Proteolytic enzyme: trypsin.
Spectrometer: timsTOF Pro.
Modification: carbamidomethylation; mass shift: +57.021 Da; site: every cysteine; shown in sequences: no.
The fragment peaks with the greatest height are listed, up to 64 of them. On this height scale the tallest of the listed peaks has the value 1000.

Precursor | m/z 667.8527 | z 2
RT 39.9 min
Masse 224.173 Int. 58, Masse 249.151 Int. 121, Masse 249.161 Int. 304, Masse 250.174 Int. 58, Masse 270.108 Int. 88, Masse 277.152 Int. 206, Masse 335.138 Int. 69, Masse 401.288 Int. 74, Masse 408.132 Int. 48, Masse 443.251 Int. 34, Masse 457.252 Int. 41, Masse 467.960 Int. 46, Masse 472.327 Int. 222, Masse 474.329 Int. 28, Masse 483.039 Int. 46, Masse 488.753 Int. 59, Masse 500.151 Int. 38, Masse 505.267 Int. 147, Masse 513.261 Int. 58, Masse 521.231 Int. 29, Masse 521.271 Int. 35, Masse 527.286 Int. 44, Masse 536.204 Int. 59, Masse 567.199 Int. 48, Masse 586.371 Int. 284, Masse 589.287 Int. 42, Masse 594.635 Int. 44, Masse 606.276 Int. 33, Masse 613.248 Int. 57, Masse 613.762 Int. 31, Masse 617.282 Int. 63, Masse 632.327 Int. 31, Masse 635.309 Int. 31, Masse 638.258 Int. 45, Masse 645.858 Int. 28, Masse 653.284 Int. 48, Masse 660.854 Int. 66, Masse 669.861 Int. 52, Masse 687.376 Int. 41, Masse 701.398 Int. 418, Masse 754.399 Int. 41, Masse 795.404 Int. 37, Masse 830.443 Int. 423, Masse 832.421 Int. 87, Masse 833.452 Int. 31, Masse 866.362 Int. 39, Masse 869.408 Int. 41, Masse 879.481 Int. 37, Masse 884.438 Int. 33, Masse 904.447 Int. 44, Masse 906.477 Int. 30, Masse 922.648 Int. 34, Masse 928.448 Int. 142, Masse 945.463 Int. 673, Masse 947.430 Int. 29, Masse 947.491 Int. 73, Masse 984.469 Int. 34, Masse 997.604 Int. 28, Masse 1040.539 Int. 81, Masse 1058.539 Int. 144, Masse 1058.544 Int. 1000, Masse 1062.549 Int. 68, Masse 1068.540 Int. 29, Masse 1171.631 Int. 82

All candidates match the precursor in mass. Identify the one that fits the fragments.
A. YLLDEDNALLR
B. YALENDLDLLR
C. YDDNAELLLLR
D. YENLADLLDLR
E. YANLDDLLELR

The answer is YLLDEDNALLR, option A.

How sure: confident
Fragment ions:
401.288  y3 +LLR
472.327  y4 +A
586.371  y5 +N
701.398  y6 +D
830.443  y7 +E
945.463  y8 +D
1058.544  y9 +L
1171.631  y10 +L
277.152  b2 +YL
505.267  b4 +LD
928.448  y8-NH3
1040.539  y9-H2O
521.271  y9-NH3^2
249.161  a2